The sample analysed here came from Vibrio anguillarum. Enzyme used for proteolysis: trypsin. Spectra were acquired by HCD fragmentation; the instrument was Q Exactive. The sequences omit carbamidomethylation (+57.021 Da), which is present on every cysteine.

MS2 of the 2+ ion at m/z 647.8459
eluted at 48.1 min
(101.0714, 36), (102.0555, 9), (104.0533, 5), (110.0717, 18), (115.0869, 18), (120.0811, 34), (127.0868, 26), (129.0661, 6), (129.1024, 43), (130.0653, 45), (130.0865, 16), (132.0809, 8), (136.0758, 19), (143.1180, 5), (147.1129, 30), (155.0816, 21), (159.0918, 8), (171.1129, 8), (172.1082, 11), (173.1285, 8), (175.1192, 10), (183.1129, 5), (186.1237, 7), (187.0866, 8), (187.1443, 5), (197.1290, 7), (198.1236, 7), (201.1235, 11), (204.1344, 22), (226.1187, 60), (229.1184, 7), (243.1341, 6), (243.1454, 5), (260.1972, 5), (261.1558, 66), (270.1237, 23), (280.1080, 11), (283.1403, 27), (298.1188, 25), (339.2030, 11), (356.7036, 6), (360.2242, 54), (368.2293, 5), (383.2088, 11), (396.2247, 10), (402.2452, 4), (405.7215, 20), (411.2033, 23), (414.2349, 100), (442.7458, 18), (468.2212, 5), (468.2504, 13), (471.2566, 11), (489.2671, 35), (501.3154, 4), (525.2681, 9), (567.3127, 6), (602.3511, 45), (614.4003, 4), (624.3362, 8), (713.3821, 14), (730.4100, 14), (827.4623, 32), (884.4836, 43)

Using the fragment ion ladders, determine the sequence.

The precursor ion at m/z 647.8459 carries charge 2+, so its neutral mass is 1293.677 Da.

y series read C-terminus first; origin at water plus a proton (19.018):
y1 147.1129: +128.0951 = K
y2 204.1344: +57.0215 = G
y3 261.1558: +57.0214 = G
y4 360.2242: +99.0684 = V
y5 489.2671: +129.0429 = E
y6 602.3511: +113.0840 = L/I
y7 730.4100: +128.0589 = Q
y8 827.4623: +97.0523 = P
y9 884.4836: +57.0213 = G
How far from the last y ion to MH+? 410.20 = residues left unassigned

Starting from a proton (1.007), the b series reads from the N-terminus:
b ion 298.1188: +297.1115 = residues left unassigned
b ion 411.2033: +113.0845 = L/I
b ion 468.2212: +57.0179 = G

Together the steps give [297.1115 Da]LGPQLEVGGK, with each open stretch written as its mass. I and L are not distinguished.

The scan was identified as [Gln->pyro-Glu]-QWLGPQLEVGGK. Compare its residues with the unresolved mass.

The gap of 297.1115 is [Gln->pyro-Glu]-QW, calculated 297.111.
Peptide mass: 1293.672 Da (calculated).

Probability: 99%
Annotated peaks: 101.0714 [Q immonium] | 102.0555 [E immonium] | 127.0868 [GP-CO internal] | 129.1024 [y1-H2O] | 130.0865 [y1-NH3] | 143.1180 [LG-CO internal] | 147.1129 [y1] | 155.0816 [GP internal] | 159.0918 [W immonium] | 171.1129 [LG internal] | 186.1237 [y2-H2O] | 198.1236 [PQ-CO internal] | 201.1235 [EV-CO internal] | 204.1344 [y2] | 226.1187 [PQ internal] | 229.1184 [EV internal] | 243.1341 [LE internal] | 243.1454 [y3-H2O] | 261.1558 [y3] | 270.1237 [a2] | 280.1080 [b2-H2O] | 283.1403 [GPQ internal] | 298.1188 [b2] | 339.2030 [PQL internal] | 356.7036 [y7-H2O++] | 360.2242 [y4] | 383.2088 [a3] | 396.2247 [LGPQ internal] | 405.7215 [y8-NH3++] | 411.2033 [b3] | 414.2349 [y8++] | 442.7458 [y9++] | 468.2212 [b4] | 471.2566 [y5-H2O] | 489.2671 [y5] | 567.3127 [PQLEV internal] | 602.3511 [y6] | 624.3362 [PQLEVG internal] | 713.3821 [y7-NH3] | 730.4100 [y7] | 827.4623 [y8] | 884.4836 [y9]